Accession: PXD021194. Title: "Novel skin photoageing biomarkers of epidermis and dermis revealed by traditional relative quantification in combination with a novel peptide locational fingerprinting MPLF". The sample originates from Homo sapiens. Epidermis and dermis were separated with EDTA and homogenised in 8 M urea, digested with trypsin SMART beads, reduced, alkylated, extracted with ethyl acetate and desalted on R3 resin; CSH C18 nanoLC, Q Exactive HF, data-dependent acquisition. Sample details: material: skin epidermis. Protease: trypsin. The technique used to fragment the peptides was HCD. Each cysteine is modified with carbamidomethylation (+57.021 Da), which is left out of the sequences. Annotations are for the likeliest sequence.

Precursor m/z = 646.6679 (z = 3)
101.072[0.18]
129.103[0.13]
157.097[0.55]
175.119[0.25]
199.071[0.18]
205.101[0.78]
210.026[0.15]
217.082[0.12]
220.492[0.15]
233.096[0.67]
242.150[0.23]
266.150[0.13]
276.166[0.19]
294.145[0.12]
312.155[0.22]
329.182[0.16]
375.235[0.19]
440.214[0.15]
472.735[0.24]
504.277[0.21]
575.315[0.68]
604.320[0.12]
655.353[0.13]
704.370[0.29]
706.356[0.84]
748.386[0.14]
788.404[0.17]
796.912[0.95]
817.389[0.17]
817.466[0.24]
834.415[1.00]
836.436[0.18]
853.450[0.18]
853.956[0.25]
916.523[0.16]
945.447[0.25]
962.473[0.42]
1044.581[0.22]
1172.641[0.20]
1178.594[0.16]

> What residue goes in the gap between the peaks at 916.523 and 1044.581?
gap=128.058; residue=glutamine (Q); residue mass=128.059

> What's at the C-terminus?
R = arginine.

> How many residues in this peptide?
Its length is 17 residues.

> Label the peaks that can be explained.
y_1 at 175.119 | y_6 at 704.370 | y_8 at 916.523 | y_9 at 1044.581 | y_10 at 1172.641 | y_11²⁺ at 655.353 | y_13²⁺ at 748.386 | y_14²⁺ at 796.912 | y_15²⁺ at 853.450 | b_2 at 233.096 | y_14-NH3²⁺ at 788.404 | a_2 at 205.101 | internal-LQS at 329.182 | imm. Q at 101.072 | y_15²⁺ isotope at 853.956

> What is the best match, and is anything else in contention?
TMLPGEHQQVLSNLQSR, high, 98%

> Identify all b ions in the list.
b2.

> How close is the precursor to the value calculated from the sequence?
Since the calculated m/z is 646.6669, the error works out to +1.5 ppm.

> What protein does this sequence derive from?
Dystonin (DST, Q03001), residues 999 to 1015.